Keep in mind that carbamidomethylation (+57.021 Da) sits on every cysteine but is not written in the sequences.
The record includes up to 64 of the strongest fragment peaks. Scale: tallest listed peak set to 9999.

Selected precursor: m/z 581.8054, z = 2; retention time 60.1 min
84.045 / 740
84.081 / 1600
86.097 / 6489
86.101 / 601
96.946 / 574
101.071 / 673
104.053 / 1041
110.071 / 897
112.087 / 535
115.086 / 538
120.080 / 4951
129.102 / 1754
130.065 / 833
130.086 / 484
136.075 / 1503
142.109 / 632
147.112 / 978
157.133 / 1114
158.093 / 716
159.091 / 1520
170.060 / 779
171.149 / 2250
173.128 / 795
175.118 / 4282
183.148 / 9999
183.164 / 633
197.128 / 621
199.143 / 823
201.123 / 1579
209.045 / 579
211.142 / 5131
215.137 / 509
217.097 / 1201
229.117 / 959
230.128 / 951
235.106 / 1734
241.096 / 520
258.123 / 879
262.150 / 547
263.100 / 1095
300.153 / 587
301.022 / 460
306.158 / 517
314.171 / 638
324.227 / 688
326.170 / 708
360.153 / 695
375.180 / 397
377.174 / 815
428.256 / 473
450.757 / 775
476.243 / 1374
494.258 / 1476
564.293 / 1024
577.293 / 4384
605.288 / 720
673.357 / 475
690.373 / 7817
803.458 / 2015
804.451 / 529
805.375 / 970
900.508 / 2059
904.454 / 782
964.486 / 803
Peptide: FDPILTVSDR (confident, 99%)
Formula: C52H83N13O17
Precursor mass error: -5.8 ppm
Backbone bonds with an ion: 7 of 9
Observed mass: 1161.596 Da
Order not shown by the fragments: F1-D2, S8-D9
Explained peaks:
84.045 / 740 "n/a"
84.081 / 1600 "n/a"
86.097 / 6489 "immonium L/I"
86.101 / 601 "n/a"
96.946 / 574 "n/a"
101.071 / 673 "n/a"
104.053 / 1041 "n/a"
110.071 / 897 "n/a"
112.087 / 535 "immonium R-17"
115.086 / 538 "n/a"
120.080 / 4951 "immonium F"
129.102 / 1754 "n/a"
130.065 / 833 "n/a"
130.086 / 484 "n/a"
136.075 / 1503 "n/a"
142.109 / 632 "n/a"
147.112 / 978 "n/a"
157.133 / 1114 "n/a"
158.093 / 716 "y1-17"
159.091 / 1520 "n/a"
170.060 / 779 "n/a"
171.149 / 2250 "n/a"
173.128 / 795 "int. TV-28"
175.118 / 4282 "y1"
183.148 / 9999 "int. PI-28"
183.164 / 633 "n/a"
197.128 / 621 "int. LT-18"
199.143 / 823 "n/a"
201.123 / 1579 "int. TV"
209.045 / 579 "n/a"
211.142 / 5131 "int. PI"
215.137 / 509 "int. LT"
217.097 / 1201 "n/a"
229.117 / 959 "n/a"
230.128 / 951 "n/a"
235.106 / 1734 "a2"
241.096 / 520 "n/a"
258.123 / 879 "n/a"
262.150 / 547 "n/a"
263.100 / 1095 "b2"
300.153 / 587 "n/a"
301.022 / 460 "n/a"
306.158 / 517 "n/a"
314.171 / 638 "n/a"
324.227 / 688 "int. PIL"
326.170 / 708 "int. DPI"
360.153 / 695 "b3"
375.180 / 397 "n/a"
377.174 / 815 "y3"
428.256 / 473 "n/a"
450.757 / 775 "y8(2+)"
476.243 / 1374 "y4"
494.258 / 1476 "n/a"
564.293 / 1024 "n/a"
577.293 / 4384 "y5"
605.288 / 720 "n/a"
673.357 / 475 "n/a"
690.373 / 7817 "y6"
803.458 / 2015 "y7"
804.451 / 529 "n/a"
805.375 / 970 "n/a"
900.508 / 2059 "y8"
904.454 / 782 "n/a"
964.486 / 803 "n/a"

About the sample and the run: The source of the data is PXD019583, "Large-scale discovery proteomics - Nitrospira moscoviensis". Biological source: Nitrospira moscoviensis. The peptides result from digestion with trypsin. The measurements were made on Q Exactive.